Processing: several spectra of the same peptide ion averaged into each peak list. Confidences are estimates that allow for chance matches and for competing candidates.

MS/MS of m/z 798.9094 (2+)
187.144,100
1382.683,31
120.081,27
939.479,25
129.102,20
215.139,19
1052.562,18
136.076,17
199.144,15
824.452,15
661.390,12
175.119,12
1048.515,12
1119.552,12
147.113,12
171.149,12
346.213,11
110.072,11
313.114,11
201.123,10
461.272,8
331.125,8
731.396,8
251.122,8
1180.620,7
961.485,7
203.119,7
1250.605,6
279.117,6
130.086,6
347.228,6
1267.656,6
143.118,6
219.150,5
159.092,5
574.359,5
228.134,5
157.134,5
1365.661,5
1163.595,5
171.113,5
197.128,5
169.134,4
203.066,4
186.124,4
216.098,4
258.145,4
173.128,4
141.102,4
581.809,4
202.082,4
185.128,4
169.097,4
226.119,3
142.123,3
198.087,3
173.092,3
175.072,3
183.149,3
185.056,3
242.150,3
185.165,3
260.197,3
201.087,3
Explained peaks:
- 129.102: y1-H2O
- 130.086: y1-NH3
- 136.076: immonium Y
- 147.113: y1
- 173.128: internal SL-CO
- 175.072: internal N(+0.98)S-CO
- 185.056: internal N(+0.98)S-H2O
- 187.144: a2
- 197.128: b2-H2O
- 198.087: internal SQ-H2O
- 201.123: internal SL
- 202.082: internal NS
- 203.066: internal N(+0.98)S
- 215.139: b2
- 216.098: internal SQ
- 228.134: internal LN
- 242.150: internal QL
- 260.197: y2
- 313.114: internal N(+0.98)SQ-H2O
- 331.125: internal N(+0.98)SQ
- 347.228: y3
- 461.272: y4
- 574.359: y5
- 581.809: y10-H2O++
- 661.390: y6
- 824.452: y7
- 939.479: y8
- 1052.562: y9
- 1163.595: y10-NH3
- 1180.620: y10
- 1267.656: y11
- 1365.661: y12-NH3
- 1382.683: y12
Top candidate: TIN(+0.98)SQLDYSLNSLK 99%
Bonds covered: 12 of 13
Protein: Protein YdgA (ydgA, P77804)
Protein positions: 271-284
Order not shown by the fragments: T1-I2

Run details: Species sampled: Escherichia coli. Ions fragmented via HCD.